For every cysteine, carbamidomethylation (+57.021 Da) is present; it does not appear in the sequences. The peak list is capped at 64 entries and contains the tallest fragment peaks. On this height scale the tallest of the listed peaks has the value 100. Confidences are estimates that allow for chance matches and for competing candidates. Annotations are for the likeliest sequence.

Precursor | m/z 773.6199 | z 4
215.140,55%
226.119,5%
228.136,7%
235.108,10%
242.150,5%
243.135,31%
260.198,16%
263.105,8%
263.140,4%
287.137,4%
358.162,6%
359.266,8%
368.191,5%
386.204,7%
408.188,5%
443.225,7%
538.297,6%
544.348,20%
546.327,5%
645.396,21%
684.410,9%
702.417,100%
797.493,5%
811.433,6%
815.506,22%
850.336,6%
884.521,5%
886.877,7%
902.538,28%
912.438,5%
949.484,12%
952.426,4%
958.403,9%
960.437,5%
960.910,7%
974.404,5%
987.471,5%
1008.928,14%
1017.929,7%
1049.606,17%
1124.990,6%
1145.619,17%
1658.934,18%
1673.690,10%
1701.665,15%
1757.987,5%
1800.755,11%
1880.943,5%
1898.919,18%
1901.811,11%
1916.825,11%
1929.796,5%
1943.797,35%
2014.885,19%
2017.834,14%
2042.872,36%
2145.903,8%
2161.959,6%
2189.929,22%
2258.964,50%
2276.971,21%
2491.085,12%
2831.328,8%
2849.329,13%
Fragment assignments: 260.198 [y2 +IK]; 359.266 [y3 +V]; 544.348 [y5 +GQ]; 645.396 [y6 +T]; 702.417 [y7 +G]; 815.506 [y8 +L]; 902.538 [y9 +S]; 1049.606 [y10 +F]; 2849.329 [y26]; 243.135 [b2 +LE]; 358.162 [b3 +D]; 1943.797 [b17]; 2042.872 [b18 +V]; 2189.929 [b19 +F]; 2276.971 [b20 +S]; 684.410 [y7-H2O]; 797.493 [y8-H2O]; 884.521 [y9-H2O]; 2831.328 [y26-H2O]; 2258.964 [b20-H2O]; 215.140 [a2]; 2014.885 [a18]; 2161.959 [a19]; 226.119 [int(PQ)]; 228.136 [int(QV)]; 235.108 [int(FS)]; 263.105 [int(FD)]; 287.137 [int(TGQ)]; 386.204 [int(TGQV)]
Candidates, best first:
* LEDGTEFDSSLPQNQPFVFSLGTGQVIK plus a calcium ion in place of two protons (+37.947 Da), site not determined - low, 40%
Neutral mass: 3090.450 Da

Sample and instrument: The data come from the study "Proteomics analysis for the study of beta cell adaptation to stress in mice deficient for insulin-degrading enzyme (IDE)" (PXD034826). Source organism: Mus musculus. The sample: strain: NOD; material: pancreatic islets. Digestion protease: trypsin. Measured on timsTOF. Processing: isotope clusters collapsed and converted to charge 1; other peaks left as measured.